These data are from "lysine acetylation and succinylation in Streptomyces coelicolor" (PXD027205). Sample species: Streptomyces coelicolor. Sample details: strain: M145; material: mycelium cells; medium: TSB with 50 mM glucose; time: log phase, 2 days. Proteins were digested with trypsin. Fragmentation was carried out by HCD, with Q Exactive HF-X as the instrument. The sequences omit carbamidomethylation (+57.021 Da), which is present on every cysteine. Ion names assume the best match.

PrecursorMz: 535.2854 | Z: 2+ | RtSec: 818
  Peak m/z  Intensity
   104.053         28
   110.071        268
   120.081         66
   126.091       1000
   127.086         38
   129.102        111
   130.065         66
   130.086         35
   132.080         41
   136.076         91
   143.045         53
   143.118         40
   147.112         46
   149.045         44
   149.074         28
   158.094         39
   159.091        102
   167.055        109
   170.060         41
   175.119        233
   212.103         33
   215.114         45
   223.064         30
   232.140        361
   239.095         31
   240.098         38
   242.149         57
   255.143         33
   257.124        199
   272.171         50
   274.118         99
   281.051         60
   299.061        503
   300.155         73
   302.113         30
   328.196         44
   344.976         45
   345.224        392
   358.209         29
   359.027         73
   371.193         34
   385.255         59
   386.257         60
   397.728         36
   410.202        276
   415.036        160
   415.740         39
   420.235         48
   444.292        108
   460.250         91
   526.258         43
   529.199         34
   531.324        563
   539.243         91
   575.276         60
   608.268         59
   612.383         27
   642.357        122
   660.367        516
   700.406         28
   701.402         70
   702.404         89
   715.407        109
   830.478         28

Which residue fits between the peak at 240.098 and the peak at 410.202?
The observed gap, 170.104, agrees with the residue mass of lysine (K) with acetylation, 170.106.

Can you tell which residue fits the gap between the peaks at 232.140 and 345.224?
The gap equals 113.084 and corresponds to leucine or isoleucine (L/I), which has a residue mass of 113.084.

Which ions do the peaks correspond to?
ion	m/z
y1 +R	175.119
y2 +G	232.140
y3 +I	345.224
y4 +V	444.292
y5 +S	531.324
y6 +E	660.367
y7 +K(ac)	830.478
y7++	415.740
b3 +(pyro)-QGA	240.098
b4 +K(ac)	410.202
b5 +E	539.243
y1-NH3	158.094
y2-NH3	215.114
y3-NH3	328.196
y6-H2O	642.357
b6-H2O	608.268
a3	212.103
internal-AK(ac)	242.149
internal-K(ac)E	300.155
internal-AK(ac)E	371.193
immonium K(ac)-NH3	126.091
immonium K(ac)	143.118

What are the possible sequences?
* (pyro)-QGAK(ac)ESVIGR | 99%

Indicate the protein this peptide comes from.
Cytochrome bc1 complex Rieske iron-sulfur subunit (qcrA, Q9X807), residues 152 to 161.

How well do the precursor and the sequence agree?
The theoretical value, m/z 535.2855, yields a relative error of -0.1 ppm.